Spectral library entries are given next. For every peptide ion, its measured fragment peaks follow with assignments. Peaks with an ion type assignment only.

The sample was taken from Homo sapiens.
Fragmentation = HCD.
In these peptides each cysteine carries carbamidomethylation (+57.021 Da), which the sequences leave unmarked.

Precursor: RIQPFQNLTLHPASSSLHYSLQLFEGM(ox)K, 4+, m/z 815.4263
110.072 999 immonium H
129.103 108 y1-H2O
287.173 146 y3-CH4SO
351.171 191 y3
398.252 276 b3
499.284 123 b8(2+)
540.804 175 b9-H2O(2+)
549.812 125 b9(2+)
627.281 177 y5
674.881 438 b11(2+)
676.700 425 b18(3+)
684.838 132 y11(2+)
731.052 180 b19(3+)
740.367 170 y6
760.069 268 b20(3+)
770.432 130 b6
804.428 113 y7-CH4SO
811.179 252 precursor-NH3(4+)
840.443 284 b22(3+)
868.431 128 y7
880.472 219 b16-H2O(2+)
880.970 317 b16-NH3(2+)
884.474 185 b7
889.472 230 b16(2+)
923.977 346 y17-CH4SO(2+)
924.473 468 y17-CH4SO(2+) 13C
937.008 415 b17-H2O(2+)
946.019 450 b17(2+)
946.520 595 b17(2+) 13C
955.973 487 y17(2+)
956.475 650 y17(2+) 13C
981.513 108 y8
1004.549 196 y9-CH4SO
1014.547 115 b18(2+)
1068.547 306 y9
1098.599 171 b9
1167.607 222 y10-CH4SO
1183.692 104 a10
1211.695 451 b10
1231.609 202 y10
1348.764 140 b11
Reliability: 99%